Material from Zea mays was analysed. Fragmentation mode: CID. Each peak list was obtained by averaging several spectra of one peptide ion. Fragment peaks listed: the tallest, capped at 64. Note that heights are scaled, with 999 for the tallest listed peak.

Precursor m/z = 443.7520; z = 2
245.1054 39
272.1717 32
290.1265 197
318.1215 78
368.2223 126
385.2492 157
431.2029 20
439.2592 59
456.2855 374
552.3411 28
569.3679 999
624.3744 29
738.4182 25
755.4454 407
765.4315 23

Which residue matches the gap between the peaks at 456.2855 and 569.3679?
Measured gap 113.0824 versus residue mass 113.0841: a match to leucine or isoleucine (L/I).

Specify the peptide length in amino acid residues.
The peptide has 7 residues.

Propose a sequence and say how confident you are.
MWLAPIR [confident]

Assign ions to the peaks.
569.3679 [y5] | 755.4454 [y6] | 456.2855 [y4] | 290.1265 [a2] | 385.2492 [y3] | 368.2223 [y3-17] | 318.1215 [b2] | 439.2592 [y4-17] | 552.3411 [y5-17] | 738.4182 [y6-17] | 431.2029 [b3]

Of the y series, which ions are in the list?
y3, y4, y5 and y6.

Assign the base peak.
Identity of m/z 569.3679: y5 - the last 5 residues (LAPIR), charge 1+.